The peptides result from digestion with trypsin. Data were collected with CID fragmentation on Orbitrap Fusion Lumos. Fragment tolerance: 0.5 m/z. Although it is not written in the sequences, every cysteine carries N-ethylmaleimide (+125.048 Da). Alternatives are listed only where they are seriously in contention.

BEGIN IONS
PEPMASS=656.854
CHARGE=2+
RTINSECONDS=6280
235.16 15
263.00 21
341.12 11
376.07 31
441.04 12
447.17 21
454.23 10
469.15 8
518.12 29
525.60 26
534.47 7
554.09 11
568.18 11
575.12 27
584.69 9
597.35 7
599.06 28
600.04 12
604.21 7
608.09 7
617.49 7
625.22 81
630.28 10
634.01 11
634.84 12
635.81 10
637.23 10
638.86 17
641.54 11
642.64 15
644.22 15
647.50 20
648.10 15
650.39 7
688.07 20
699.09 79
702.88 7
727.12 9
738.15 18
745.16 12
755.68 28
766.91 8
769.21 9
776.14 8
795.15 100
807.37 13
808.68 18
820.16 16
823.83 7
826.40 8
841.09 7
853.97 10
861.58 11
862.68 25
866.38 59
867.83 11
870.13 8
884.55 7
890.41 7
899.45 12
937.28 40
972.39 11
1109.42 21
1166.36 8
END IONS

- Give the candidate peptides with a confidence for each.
  1. DFLAAGIGNIHGK - 99%

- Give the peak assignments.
  263.00 b2+; 341.12 y3+; 376.07 b3+; 447.17 b4+; 454.23 y4+; 469.15 y10++; 518.12 b5+; 568.18 y5+; 575.12 b6+; 608.09 y6-NH3+; 625.22 y6+; 738.15 y7+; 745.16 b8+; 795.15 y8+; 866.38 y9+; 937.28 y10+; 972.39 b10+; 1109.42 b11+; 1166.36 b12+

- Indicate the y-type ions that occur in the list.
  y3, y4, y5, y6, y7, y8, y9 and y10.

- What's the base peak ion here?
  mz=795.15; ion=y8+; description=the last 8 residues (GIGNIHGK), charge 1+

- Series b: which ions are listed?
  b2, b3, b4, b5, b6, b8, b10, b11 and b12.